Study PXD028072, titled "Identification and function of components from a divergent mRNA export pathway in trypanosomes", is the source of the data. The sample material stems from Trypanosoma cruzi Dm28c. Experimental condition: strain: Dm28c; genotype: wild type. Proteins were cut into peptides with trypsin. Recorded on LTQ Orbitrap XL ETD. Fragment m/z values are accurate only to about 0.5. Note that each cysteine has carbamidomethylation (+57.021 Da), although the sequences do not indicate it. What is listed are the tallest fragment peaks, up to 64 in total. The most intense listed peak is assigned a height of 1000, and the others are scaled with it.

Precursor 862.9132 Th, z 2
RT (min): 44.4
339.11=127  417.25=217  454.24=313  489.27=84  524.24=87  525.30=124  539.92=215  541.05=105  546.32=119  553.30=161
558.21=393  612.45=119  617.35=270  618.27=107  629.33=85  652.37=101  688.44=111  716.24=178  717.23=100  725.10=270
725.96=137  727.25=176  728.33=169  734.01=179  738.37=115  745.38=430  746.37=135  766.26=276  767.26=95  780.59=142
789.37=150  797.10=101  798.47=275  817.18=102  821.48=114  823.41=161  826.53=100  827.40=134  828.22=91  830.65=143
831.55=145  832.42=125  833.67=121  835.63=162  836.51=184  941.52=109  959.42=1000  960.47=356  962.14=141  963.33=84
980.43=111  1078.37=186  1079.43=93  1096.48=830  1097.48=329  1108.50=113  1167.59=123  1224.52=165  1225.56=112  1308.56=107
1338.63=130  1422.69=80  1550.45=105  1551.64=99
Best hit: [+42.0106]-SEQNGAHTLQAELER
Conf.: firm
Modifications: acetylation on the N-terminus; Molecular formula: C70H113N23O28; Calculated mass: 1723.8125 Da; Mass error: -0.4 ppm; Intensity explained: 53%; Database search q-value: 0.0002; Species: Trypanosoma cruzi
What each peak is:
417.25 → y3
546.32 → y4
558.21 → b5
617.35 → y5
618.27 → y5 iso1
629.33 → b6
734.01 → y13^2+
745.38 → y6
746.37 → y6 iso1
766.26 → b7
767.26 → b7 iso1
798.47 → y14^2+
941.52 → y8-18
959.42 → y8
960.47 → y8 iso1
980.43 → b9
1096.48 → y9
1097.48 → y9 iso1
1108.50 → b10
1167.59 → y10
1224.52 → y11
1225.56 → y11 iso1
1308.56 → b12
1338.63 → y12